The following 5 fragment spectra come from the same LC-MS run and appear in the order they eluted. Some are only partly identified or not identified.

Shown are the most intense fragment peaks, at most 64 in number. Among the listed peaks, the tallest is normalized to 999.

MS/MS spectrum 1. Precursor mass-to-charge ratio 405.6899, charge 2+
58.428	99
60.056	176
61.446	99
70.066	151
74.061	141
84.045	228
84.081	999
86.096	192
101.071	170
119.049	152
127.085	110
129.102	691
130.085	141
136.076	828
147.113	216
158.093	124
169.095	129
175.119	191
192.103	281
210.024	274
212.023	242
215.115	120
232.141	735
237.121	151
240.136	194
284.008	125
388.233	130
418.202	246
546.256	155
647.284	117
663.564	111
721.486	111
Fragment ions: -
Best match: no confident match
Precursor neutral mass: 809.365 Da

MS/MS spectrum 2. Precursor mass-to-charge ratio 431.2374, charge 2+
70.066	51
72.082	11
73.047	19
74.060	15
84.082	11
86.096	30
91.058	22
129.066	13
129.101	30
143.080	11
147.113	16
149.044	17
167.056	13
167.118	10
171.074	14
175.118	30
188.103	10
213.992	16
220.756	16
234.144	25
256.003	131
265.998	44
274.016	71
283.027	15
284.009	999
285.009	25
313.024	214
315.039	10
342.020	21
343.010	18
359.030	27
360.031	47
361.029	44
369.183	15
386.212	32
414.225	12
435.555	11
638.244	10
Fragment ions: -
Best match: none found
Precursor neutral mass: 860.460 Da

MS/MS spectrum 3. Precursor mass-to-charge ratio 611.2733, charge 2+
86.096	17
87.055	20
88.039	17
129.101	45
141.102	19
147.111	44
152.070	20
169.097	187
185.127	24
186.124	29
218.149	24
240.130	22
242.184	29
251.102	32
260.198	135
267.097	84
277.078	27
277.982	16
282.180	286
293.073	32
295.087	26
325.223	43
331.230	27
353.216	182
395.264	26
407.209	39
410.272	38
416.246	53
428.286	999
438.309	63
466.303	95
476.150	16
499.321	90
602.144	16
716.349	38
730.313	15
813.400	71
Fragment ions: -
Best match: unknown
Precursor neutral mass: 1220.532 Da

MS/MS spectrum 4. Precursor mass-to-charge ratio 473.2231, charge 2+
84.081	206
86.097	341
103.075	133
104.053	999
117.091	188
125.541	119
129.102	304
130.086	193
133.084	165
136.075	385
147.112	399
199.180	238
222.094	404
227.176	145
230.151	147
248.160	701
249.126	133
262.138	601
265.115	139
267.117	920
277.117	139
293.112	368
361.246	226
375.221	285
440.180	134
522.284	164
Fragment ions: -
Best match: no peptide assigned
Precursor neutral mass: 944.432 Da

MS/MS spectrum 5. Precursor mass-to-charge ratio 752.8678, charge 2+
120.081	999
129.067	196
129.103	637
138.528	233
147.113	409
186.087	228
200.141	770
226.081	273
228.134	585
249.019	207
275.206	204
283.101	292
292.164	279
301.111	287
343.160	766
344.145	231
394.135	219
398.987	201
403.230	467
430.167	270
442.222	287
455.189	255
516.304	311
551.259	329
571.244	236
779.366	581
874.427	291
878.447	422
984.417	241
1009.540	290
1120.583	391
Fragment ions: -
Best match: no peptide assigned
Precursor neutral mass: 1503.721 Da

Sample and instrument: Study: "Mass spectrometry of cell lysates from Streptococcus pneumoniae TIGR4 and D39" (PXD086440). Organisms in this study: Streptococcus pneumoniae TIGR4 and Streptococcus pneumoniae D39. Filtered lysates separated on Superdex 75 SEC; fractions 4-5 concentrated (10 kDa cutoff), run on 12% SDS-PAGE, Coomassie-stained bands excised and trypsin-digested; LC-MS/MS on Q Exactive HF. Proteins were digested with trypsin. The instrument was Q Exactive HF, and the fragmentation method was HCD.